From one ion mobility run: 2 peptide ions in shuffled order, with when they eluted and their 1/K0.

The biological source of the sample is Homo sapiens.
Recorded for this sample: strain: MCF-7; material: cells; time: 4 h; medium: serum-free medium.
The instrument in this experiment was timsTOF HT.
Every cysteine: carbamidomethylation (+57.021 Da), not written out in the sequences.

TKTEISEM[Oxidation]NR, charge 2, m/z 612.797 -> 1/K0 0.874, RT 2.6 min
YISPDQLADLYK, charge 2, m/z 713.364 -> 1/K0 0.979, RT 15.3 min